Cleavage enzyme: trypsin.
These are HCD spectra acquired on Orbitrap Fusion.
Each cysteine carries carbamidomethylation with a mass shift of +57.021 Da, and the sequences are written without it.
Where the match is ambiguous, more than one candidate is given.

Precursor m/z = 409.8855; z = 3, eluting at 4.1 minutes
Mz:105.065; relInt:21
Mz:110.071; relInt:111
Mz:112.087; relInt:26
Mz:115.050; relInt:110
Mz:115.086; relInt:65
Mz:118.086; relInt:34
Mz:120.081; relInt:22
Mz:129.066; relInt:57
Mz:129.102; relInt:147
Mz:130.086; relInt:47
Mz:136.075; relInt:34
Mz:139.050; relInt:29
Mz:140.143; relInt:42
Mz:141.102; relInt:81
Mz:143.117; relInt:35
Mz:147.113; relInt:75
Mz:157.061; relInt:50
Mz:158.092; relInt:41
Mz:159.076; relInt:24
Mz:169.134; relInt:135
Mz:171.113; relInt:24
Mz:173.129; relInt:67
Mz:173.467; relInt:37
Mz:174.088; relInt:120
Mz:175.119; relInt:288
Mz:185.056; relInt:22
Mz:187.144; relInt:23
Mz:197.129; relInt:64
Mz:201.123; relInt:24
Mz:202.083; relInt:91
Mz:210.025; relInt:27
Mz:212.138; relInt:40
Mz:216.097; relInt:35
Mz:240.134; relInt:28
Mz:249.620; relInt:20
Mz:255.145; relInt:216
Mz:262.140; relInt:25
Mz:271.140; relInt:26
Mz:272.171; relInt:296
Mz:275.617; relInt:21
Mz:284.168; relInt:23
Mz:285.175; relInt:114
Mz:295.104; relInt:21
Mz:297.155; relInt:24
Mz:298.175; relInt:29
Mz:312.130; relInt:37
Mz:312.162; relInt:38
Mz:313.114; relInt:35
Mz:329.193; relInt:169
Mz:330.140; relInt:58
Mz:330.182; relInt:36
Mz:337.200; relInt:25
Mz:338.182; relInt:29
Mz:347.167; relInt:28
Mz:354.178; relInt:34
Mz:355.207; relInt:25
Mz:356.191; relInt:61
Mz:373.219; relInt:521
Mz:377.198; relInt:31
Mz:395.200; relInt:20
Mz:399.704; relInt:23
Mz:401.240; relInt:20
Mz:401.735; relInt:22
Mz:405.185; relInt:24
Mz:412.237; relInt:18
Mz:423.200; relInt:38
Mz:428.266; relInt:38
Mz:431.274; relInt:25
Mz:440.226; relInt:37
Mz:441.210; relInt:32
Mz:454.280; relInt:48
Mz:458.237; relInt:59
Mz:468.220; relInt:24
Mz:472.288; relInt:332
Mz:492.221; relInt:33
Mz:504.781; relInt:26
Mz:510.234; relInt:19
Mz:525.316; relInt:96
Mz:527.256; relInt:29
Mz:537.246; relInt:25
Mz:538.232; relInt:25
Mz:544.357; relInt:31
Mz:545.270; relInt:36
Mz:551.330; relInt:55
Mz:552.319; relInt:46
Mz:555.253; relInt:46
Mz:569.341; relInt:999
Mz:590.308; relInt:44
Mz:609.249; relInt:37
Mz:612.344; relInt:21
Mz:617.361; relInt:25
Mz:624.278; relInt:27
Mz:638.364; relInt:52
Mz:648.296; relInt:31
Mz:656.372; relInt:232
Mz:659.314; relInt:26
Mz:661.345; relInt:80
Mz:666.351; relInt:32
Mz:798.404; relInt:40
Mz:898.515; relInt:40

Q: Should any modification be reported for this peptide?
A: Yes. To be listed: a diglycine remnant of ubiquitin on K4.

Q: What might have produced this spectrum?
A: NSQK[GG]SPVTPR
Assignment confidence: 99%
Other contenders: none close

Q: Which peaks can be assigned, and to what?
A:
  112.09 immonium R-NH3
  158.09 y1-NH3
  169.13 PV-CO internal
  173.13 VT-CO internal
  174.09 a2
  175.12 y1
  185.06 b2-NH3
  197.13 PV internal
  201.12 VT internal
  202.08 b2
  216.10 SQ internal
  255.15 y2-NH3
  272.17 y2
  285.18 y5 2+
  298.18 PVT internal
  312.13 b3-H2O
  313.11 b3-NH3
  330.14 b3
  355.21 y3-H2O
  356.19 y3-NH3
  373.22 y3
  440.23 SQK[GG]-H2O internal
  454.28 y4-H2O
  458.24 SQK[GG] internal
  472.29 y4
  504.78 y8-H2O 2+
  545.27 SQK[GG]S internal
  551.33 y5-H2O
  552.32 y5-NH3
  555.25 b4-NH3
  569.34 y5
  638.36 y6-H2O
  656.37 y6
  659.31 b5
  898.52 y7